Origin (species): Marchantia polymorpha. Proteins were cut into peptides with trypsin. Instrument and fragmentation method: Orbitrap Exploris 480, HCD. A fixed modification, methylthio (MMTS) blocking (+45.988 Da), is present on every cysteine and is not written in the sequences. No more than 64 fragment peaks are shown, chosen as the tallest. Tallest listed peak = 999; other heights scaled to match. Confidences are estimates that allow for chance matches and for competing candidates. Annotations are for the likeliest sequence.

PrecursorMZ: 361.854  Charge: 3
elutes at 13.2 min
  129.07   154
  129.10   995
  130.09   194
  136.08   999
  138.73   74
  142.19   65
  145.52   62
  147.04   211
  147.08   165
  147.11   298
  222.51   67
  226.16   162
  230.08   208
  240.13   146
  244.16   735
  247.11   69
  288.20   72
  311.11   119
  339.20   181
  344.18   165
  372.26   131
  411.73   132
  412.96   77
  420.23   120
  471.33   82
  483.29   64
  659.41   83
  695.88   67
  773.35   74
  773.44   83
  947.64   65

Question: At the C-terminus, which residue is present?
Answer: Lysine, i.e. K.

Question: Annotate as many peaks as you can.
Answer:
- 129.10: y1-H2O
- 130.09: y1-NH3
- 136.08: Imm-Y
- 147.11: y1
- 226.16: y2-H2O
- 244.16: y2
- 247.11: b2-CH4SO
- 311.11: b2
- 372.26: y3
- 471.33: y4
- 659.41: y6
- 773.44: y7

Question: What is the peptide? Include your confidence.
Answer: YM[Oxidation]NSTVKPK
Assignment confidence: confident, 99%

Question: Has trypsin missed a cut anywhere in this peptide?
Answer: Zero.

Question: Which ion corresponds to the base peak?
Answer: m/z 136.08 is Imm-Y: the immonium ion of tyrosine.

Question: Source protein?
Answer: phosphoribosylformylglycinamidine synthase (AXG93_2015s1190, A0A176W4C9), residues 1162 to 1170.

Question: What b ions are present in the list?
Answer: b2.